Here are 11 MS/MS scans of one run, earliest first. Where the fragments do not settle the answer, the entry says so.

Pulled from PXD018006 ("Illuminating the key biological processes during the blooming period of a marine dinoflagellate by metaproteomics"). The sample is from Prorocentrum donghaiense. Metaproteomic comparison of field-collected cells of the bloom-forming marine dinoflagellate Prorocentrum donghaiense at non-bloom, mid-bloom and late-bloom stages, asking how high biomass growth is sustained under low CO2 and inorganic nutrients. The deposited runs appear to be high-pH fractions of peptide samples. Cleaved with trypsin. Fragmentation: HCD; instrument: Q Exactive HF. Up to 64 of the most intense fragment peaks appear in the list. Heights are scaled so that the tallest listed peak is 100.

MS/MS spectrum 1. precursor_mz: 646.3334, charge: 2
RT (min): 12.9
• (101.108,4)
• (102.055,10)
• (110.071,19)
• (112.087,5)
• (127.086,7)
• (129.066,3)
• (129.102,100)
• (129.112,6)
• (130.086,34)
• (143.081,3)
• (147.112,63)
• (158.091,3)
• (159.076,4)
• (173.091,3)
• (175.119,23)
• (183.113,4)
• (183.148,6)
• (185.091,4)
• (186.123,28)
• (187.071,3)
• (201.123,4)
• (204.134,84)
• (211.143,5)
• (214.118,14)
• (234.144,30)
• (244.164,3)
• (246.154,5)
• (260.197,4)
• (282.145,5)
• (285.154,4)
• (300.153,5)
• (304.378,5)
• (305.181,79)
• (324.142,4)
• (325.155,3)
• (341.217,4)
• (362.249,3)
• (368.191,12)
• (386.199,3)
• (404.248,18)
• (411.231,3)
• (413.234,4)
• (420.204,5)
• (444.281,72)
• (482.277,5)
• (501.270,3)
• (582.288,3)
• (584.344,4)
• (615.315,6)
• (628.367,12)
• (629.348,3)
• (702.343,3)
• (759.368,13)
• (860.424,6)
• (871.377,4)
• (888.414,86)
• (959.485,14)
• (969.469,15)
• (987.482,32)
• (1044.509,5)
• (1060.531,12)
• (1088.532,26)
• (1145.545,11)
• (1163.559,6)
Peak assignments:
101.108,Imm-K
102.055,Imm-E
112.087,Imm-R-17
129.102,y1-18
129.112,a1
130.086,y1-17
147.112,y1
159.076,int(TG)
183.113,int(LS-18)
186.123,y2-18
187.071,int(GE)
201.123,int(LS)
204.134,y2
305.181,y3
404.248,y4
501.270,b5
615.315,b6
702.343,b7
759.368,b8
860.424,a9
871.377,b9-17
888.414,b9
959.485,a10
969.469,b10-18
987.482,b10
1060.531,y11-18
1088.532,b11
1145.545,b12
Call: RGLSSNSGEVTGK
Assignment confidence: 98%

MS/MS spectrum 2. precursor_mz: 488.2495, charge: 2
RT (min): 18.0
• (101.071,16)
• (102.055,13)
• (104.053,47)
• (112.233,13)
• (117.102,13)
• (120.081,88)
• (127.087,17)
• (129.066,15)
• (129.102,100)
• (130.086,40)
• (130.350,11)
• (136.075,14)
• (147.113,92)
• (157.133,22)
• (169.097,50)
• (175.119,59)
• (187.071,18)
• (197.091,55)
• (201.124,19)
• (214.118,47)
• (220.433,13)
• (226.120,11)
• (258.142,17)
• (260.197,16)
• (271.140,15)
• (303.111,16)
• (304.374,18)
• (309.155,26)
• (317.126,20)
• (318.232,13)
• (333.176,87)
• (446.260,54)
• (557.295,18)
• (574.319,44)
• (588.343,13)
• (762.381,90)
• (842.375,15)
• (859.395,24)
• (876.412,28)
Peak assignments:
101.071,Imm-Q
102.055,Imm-E
104.053,Imm-M
129.102,y1-18
130.086,y1-17
147.113,y1
187.071,int(GE)
197.091,b2-17
214.118,b2
258.142,y2-18
271.140,b3
303.111,int(NGM)
317.126,int(GMQ)
333.176,y3
446.260,y4
557.295,y5-17
574.319,y5
762.381,y7
859.395,y8-17
Call: VNGMQIGEK
Assignment confidence: 99%

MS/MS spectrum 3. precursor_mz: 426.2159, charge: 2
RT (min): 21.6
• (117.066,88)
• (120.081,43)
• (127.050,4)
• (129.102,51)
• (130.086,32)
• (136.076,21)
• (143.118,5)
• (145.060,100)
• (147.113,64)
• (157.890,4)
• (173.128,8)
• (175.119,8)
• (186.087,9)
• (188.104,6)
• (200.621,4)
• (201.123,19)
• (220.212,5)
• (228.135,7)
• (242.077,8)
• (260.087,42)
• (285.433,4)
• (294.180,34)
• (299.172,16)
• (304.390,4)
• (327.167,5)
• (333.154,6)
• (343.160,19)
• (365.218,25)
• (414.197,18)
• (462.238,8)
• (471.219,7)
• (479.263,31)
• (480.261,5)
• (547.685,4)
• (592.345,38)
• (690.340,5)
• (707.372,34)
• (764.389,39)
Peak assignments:
117.066,a2
120.081,Imm-F
127.050,b2-18
129.102,y1-18
130.086,y1-17
145.060,b2
147.113,y1
186.087,int(NA)
228.135,int(LN)
242.077,b3-18
260.087,b3
294.180,y2
299.172,int(LNA)
333.154,int(NAF)
343.160,int(DLN)
365.218,y3
414.197,int(DLNA)
462.238,y4-17
479.263,y4
592.345,y5
690.340,y6-17
707.372,y6
764.389,y7
Call: SGDLNAFK
Assignment confidence: 99%

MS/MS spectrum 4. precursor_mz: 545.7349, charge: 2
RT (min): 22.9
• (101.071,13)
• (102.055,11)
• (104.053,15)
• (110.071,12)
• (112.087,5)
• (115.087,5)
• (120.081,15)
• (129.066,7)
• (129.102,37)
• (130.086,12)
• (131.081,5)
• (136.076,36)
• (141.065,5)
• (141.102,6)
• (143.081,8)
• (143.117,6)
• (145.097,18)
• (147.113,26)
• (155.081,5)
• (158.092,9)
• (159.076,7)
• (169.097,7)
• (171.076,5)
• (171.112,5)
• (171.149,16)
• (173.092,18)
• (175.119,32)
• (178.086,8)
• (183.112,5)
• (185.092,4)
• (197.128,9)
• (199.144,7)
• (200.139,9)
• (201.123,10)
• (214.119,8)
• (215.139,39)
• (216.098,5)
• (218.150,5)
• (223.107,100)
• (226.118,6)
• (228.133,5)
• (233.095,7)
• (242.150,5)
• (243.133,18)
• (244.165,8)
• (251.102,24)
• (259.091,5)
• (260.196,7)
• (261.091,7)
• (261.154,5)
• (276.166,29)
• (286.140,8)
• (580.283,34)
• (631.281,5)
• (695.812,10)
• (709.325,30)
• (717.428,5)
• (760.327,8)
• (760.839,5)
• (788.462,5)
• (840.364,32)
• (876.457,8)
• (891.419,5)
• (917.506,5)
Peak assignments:
102.055,Imm-E
104.053,Imm-M
112.087,Imm-R-17
120.081,Imm-F
136.076,Imm-Y
158.092,y1-17
175.119,y1
223.107,a2
233.095,b2-18
251.102,b2
580.283,y5
709.325,y6
840.364,y7
Call: SYMEGSNFR
Assignment confidence: 75%

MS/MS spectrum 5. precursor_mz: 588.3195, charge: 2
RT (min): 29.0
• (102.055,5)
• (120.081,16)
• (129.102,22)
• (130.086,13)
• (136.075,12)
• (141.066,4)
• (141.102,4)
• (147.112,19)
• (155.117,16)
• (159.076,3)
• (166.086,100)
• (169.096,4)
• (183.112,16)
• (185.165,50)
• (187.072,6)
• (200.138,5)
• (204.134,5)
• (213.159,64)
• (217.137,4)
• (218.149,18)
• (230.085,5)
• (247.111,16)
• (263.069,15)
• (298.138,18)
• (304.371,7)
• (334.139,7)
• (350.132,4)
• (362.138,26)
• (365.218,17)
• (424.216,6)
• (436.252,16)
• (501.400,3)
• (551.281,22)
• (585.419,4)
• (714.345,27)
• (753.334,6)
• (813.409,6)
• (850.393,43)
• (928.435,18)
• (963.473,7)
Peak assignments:
102.055,Imm-E
129.102,y1-18
130.086,y1-17
136.075,Imm-Y
147.112,y1
185.165,a2
204.134,y2
213.159,b2
298.138,int(PAE)
350.132,int(EGY)
424.216,y4
753.334,y7
850.393,y8
963.473,y9
Call: LVIPAEEGYGK
Assignment confidence: 95%

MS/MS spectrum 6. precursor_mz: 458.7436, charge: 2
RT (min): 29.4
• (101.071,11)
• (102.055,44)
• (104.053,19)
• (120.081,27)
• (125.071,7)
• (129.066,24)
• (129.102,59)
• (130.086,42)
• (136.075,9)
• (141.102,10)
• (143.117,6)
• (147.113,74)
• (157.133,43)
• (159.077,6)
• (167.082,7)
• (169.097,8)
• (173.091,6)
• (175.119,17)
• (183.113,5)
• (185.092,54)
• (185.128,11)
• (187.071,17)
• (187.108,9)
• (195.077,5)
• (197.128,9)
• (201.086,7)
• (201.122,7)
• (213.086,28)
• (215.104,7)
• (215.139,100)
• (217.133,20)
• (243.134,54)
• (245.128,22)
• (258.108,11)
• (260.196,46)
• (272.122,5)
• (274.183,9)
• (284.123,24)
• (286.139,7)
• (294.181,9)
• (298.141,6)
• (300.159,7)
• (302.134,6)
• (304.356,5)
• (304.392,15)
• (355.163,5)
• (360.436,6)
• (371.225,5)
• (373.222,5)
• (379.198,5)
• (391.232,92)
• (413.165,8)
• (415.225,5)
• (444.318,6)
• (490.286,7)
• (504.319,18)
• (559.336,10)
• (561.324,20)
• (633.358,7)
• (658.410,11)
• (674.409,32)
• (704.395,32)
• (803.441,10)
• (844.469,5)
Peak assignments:
102.055,Imm-E
120.081,Imm-F
129.102,y1-18
130.086,y1-17
147.113,y1
185.092,a2
195.077,b2-18
213.086,b2
284.123,b3
294.181,y2
298.141,int(PAE)
373.222,y3-18
391.232,y3
413.165,b4
504.319,y4
633.358,y5
704.395,y6
Call: DPAEIPFK
Assignment confidence: 95%

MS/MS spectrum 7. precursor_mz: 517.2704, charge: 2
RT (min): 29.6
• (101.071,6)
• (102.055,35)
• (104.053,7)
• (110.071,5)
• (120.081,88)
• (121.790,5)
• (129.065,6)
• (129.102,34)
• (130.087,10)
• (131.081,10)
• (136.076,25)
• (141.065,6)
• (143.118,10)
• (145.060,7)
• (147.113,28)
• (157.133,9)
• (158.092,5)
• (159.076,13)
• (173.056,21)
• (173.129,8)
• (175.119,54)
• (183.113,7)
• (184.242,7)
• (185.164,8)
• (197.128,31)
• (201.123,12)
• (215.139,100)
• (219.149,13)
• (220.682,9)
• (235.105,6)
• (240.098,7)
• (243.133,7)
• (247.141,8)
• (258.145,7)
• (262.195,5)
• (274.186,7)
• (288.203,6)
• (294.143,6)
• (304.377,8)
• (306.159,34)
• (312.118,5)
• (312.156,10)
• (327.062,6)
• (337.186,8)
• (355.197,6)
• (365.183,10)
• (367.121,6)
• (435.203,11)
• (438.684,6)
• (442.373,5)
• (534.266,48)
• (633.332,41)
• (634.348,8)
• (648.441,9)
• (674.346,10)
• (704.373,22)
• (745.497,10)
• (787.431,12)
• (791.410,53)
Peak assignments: no assignments
Call: no peptide assigned

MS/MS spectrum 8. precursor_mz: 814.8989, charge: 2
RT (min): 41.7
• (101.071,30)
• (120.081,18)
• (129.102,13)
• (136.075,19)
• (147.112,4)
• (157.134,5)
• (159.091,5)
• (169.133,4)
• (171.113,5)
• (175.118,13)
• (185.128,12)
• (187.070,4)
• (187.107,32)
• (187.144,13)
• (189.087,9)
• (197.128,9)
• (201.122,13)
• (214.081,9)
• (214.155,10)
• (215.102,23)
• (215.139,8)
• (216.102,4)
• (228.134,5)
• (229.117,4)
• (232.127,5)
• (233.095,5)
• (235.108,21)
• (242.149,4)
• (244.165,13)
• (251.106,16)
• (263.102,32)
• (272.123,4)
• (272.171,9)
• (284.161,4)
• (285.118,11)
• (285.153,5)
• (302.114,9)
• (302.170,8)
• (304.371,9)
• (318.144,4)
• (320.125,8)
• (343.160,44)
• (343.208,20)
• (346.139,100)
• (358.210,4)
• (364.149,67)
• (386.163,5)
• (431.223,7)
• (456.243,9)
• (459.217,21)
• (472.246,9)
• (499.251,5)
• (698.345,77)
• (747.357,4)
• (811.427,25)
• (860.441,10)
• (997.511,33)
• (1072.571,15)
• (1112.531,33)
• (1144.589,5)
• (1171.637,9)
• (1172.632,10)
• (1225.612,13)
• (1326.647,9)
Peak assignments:
159.091,Imm-W
175.118,y1
214.081,b3-18
272.171,y2
285.118,b4-18
343.208,y3
386.163,b5-18
472.246,y4
499.251,y8^2+
698.345,y6
811.427,y7
997.511,y8
1112.531,y9
1225.612,y10
1326.647,y11
Call: GSSATLDWLPEEAPR
Assignment confidence: 99%

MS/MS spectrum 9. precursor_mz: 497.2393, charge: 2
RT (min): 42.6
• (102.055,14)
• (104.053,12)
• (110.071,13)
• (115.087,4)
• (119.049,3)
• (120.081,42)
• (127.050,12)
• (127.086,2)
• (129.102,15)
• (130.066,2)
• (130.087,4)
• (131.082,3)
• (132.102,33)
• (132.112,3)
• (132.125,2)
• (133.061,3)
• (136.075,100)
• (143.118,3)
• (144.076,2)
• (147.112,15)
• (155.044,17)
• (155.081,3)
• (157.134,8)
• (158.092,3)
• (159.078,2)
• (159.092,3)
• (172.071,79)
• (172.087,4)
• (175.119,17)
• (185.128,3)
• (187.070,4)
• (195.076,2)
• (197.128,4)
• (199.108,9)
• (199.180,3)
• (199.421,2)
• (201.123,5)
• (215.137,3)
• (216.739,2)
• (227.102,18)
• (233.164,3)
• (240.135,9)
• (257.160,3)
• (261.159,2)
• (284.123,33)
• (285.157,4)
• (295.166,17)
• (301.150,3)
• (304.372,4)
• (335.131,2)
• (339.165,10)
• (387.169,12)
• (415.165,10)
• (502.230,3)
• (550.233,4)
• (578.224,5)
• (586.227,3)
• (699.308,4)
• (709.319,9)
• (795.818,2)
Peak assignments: no assignments
Call: unidentified

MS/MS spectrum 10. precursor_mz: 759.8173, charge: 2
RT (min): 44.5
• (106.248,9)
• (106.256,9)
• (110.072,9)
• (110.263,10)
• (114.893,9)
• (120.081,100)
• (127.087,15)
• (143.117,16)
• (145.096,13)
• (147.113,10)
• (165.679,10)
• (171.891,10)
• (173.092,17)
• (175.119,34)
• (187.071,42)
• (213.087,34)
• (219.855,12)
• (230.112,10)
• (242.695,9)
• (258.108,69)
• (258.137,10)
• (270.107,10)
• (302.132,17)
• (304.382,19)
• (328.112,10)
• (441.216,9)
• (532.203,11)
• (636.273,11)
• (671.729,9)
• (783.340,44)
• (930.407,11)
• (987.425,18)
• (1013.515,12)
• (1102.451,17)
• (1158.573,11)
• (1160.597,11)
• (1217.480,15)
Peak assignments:
120.081,Imm-F
175.119,y1
270.107,int(GPD)
328.112,int(PDD)
532.203,b5
636.273,y5
783.340,y6
930.407,y7
987.425,y8
1102.451,y9
1217.480,y10
Call: FGPDDGFFNTMDR
Assignment confidence: 98%

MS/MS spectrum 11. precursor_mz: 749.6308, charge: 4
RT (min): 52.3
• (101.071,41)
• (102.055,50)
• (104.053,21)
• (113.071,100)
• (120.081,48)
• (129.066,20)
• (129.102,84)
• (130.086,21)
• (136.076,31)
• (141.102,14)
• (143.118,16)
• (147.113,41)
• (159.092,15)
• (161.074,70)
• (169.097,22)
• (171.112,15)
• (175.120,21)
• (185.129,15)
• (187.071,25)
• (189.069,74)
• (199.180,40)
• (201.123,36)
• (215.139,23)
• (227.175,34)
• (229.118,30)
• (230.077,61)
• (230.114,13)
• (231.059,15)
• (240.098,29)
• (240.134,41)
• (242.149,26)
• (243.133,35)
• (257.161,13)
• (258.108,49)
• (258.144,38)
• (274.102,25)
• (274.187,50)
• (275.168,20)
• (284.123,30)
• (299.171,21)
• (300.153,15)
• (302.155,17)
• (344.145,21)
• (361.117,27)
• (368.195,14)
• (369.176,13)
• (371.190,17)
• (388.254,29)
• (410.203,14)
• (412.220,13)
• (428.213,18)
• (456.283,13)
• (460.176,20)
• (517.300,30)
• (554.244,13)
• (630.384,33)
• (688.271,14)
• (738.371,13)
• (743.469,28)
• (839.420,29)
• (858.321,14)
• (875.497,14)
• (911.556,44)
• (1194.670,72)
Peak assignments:
101.071,Imm-Q
102.055,Imm-E
104.053,Imm-M
129.102,y1-18
130.086,y1-17
147.113,y1
161.074,a2
189.069,b2
257.161,y2-18
258.144,y2-17
274.102,int(DAS)
275.168,y2
284.123,int(PGE)
299.171,int(QGL)
302.155,b3
344.145,int(LDD)
371.190,int(LEQ)
388.254,y3
412.220,int(EKPG)
428.213,int(LEQG)
456.283,y8^2+
517.300,y4
630.384,y5
743.469,y6
858.321,b9-18
875.497,y16^2+
911.556,y8
1194.670,y11
Call: GMLDDASDALEQGLQEKPGEPALLELQK
Assignment confidence: 90%